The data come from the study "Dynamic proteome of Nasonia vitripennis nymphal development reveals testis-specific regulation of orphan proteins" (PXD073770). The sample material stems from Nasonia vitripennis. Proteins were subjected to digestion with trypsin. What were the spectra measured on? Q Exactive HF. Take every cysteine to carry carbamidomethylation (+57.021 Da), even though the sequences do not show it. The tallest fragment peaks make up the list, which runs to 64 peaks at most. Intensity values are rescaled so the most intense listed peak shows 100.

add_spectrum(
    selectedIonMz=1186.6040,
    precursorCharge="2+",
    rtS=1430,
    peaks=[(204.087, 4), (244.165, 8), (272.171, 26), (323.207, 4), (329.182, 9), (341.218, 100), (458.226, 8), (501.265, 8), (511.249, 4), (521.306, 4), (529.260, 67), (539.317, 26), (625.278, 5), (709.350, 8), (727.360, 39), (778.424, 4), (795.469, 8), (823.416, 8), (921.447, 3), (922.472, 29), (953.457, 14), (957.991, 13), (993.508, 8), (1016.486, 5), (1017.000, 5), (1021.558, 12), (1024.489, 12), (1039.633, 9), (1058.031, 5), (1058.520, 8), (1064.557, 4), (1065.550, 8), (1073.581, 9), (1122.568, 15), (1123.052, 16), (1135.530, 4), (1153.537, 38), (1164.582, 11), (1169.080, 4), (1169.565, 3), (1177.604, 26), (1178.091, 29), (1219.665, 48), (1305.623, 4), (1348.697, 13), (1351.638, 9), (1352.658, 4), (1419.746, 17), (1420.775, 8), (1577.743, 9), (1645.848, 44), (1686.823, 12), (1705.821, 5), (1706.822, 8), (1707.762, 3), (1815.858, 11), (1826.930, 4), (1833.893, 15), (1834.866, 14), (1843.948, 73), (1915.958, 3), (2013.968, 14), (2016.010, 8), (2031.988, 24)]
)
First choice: KEEAAPTPEAEPTPEKQPTPPK
Match confidence: 0.99
PTMs: none; Chemical formula: C104H166N26O37; Monoisotopic mass: 2371.1907 Da; Cleavages seen: 15 of 21; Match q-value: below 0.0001; Protein match: EF-hand domain-containing protein (100115182, K7IPE2); Location: 18-39; Taxon: Nasonia vitripennis
Fragment annotation: 244.165 (y2), 323.207 (y3-H2O), 341.218 (y3), 458.226 (b4), 501.265 (a5), 511.249 (b5-H2O), 521.306 (y5-H2O), 529.260 (b5), 539.317 (y5), 625.278 (internal-PTPEAE), 709.350 (b7-H2O), 727.360 (b7), 795.469 (y7), 823.416 (y15++), 922.472 (y17++), 953.457 (b9), 957.991 (y18++), 993.508 (y19++), 1016.486 (b19++), 1021.558 (y9), 1024.489 (b10), 1058.031 (y20++), 1122.568 (y21++), 1135.530 (b11-H2O), 1153.537 (b11), 1177.604 (precursor-H2O++), 1178.091 (precursor-NH3++), 1219.665 (y11), 1348.697 (y12), 1351.638 (b13), 1419.746 (y13), 1577.743 (b15), 1645.848 (y15), 1705.821 (b16), 1706.822 (b16 isotope), 1815.858 (b17-H2O), 1826.930 (y17-NH3), 1833.893 (b17), 1843.948 (y17), 2013.968 (b19-H2O), 2031.988 (b19)